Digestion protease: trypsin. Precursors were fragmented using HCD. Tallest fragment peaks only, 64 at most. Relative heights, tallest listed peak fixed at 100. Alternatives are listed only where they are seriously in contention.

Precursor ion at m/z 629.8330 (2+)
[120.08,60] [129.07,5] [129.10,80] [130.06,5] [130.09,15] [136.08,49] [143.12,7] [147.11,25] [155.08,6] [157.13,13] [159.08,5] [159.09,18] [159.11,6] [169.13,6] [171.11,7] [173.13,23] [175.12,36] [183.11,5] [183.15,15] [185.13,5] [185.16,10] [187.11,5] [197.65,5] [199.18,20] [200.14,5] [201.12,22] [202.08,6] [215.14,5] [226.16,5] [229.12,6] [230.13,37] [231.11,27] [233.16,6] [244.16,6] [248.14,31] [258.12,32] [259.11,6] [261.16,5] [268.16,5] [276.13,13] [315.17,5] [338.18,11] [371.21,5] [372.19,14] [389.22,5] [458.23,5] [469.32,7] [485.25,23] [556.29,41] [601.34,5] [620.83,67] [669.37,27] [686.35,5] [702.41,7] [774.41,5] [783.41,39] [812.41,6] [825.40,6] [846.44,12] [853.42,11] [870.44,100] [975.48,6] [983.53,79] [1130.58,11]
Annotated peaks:
175.12 → y1 +R
338.18 → y2 +Y
485.25 → y3 +F
556.29 → y4 +A
669.37 → y5 +L
783.41 → y6 +N
870.44 → y7 +S
983.53 → y8 +L
1130.58 → y9 +F
276.13 → b2 +QF
389.22 → b3 +L
774.41 → b7
853.42 → y7-NH3
258.12 → b2-H2O
259.11 → b2-NH3
371.21 → b3-H2O
372.19 → b3-NH3
458.23 → b4-H2O
686.35 → b6-NH3
248.14 → a2
620.83 → precursor-H2O^2
157.13 → internal-LA-CO
173.13 → internal-LS-CO
183.11 → internal-LS-H2O
185.13 → internal-LA
201.12 → internal-LS
202.08 → internal-SN
233.16 → internal-FL-CO
261.16 → internal-FL
315.17 → internal-LSN
120.08 → immonium F
136.08 → immonium Y
Top hit: QFLSNLAFYR
Est. probability: 0.99
Formula: C60H87N15O15 | Calculated monoisotopic mass: 1257.6506 Da | Mass error: +0.7 ppm | Bonds covered: 9 of 9 | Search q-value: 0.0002 | Neutral mass: 1257.651 Da